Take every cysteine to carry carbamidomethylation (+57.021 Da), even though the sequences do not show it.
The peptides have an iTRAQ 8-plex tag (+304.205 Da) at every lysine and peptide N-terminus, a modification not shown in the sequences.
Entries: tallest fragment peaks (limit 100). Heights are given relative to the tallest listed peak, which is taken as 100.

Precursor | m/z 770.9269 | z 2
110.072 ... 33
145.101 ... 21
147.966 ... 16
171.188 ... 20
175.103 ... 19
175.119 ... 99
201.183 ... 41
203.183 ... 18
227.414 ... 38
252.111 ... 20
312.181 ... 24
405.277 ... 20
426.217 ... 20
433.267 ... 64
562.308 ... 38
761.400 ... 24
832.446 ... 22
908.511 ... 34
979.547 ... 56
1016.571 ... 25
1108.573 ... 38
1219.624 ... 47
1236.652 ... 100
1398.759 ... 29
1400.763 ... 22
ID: QEAQALAVNHR
Assignment confidence: 99%
Runners-up: -
PTMs: only the fixed ones | Matched intensity: 58% | Bonds covered: 9 of 10 | Observed mass: 1539.839 Da | Residues the ladder does not order: L6-A7
Peaks accounted for: 110.07 [immonium H], 175.12 [y1], 252.11 [internal-NH], 312.18 [y2], 405.28 [a1], 426.22 [y3], 433.27 [b1], 562.31 [b2], 761.40 [b4], 832.45 [b5], 908.51 [y8], 979.55 [y9], 1016.57 [b7], 1108.57 [y10]

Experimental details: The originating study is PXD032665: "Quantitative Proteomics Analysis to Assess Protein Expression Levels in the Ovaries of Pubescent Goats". Sample: Capra hircus. The sample: strain: Anhui white goat; material: ovary; itraq mix: prepubertal and pubertal ovaries. Peptides were generated by digestion with trypsin. Mass spectrometer: Q Exactive HF.